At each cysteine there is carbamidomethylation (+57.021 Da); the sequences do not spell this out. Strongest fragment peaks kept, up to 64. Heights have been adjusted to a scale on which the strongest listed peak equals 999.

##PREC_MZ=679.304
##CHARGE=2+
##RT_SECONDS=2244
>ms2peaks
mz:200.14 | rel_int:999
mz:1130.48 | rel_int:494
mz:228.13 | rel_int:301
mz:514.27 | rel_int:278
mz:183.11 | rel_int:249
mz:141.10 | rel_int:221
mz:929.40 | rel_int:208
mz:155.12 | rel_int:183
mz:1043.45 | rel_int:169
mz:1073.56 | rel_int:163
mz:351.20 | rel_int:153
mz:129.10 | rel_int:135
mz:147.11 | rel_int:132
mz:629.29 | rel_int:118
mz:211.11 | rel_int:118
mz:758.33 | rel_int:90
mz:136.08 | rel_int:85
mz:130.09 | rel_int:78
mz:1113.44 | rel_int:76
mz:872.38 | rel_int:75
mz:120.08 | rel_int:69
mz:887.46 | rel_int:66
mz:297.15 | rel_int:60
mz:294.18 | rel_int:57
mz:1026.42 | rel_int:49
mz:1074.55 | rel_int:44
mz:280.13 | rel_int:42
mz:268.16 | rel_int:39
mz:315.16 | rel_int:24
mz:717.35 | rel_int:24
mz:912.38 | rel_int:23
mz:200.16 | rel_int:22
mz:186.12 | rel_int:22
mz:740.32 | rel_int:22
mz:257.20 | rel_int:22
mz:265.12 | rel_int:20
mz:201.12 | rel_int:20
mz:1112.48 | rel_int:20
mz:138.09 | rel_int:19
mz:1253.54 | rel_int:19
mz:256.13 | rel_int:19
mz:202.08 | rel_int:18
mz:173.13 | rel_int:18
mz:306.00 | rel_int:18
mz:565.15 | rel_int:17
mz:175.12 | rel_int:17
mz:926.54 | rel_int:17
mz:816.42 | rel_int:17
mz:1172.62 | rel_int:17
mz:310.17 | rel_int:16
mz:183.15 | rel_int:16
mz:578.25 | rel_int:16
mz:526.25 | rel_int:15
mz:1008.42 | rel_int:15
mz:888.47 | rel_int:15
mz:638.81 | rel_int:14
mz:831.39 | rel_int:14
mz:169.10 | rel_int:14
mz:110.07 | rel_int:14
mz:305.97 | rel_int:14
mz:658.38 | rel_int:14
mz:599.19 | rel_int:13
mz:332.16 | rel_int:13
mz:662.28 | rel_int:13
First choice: NLSNGNEDYGFK 99%
Mods: none; Intensity explained: 77%; Backbone bonds with an ion: 10 of 11; From protein: Stage III sporulation protein AA (spoIIIAA, Q18B54); Species: Clostridioides difficile; Order not shown by the fragments: N1-L2
Interpreted peaks: y1+ +K = 147.11 | y2+ +F = 294.18 | y3+ +G = 351.20 | y4+ +Y = 514.27 | y5+ +D = 629.29 | y6+ +E = 758.33 | y7+ +N = 872.38 | y8+ +G = 929.40 | y9+ +N = 1043.45 | y10+ +S = 1130.48 | b2+ +NL = 228.13 | b3+ +S = 315.16 | y1-H2O+ = 129.10 | y1-NH3+ = 130.09 | y6-H2O+ = 740.32 | y8-NH3+ = 912.38 | y9-NH3+ = 1026.42 | y10-H2O+ = 1112.48 | y10-NH3+ = 1113.44 | b2-NH3+ = 211.11 | b3-H2O+ = 297.15 | a2+ = 200.14 | LS-CO internal = 173.13 | LS-H2O internal = 183.11 | LS internal = 201.12 | SN internal = 202.08 | imm. F = 120.08 | imm. Y = 136.08

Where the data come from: Biological source: Clostridioides difficile 630. The enzyme used for digestion was trypsin. The mass spectrometer used was Q Exactive HF, with HCD as the fragmentation method.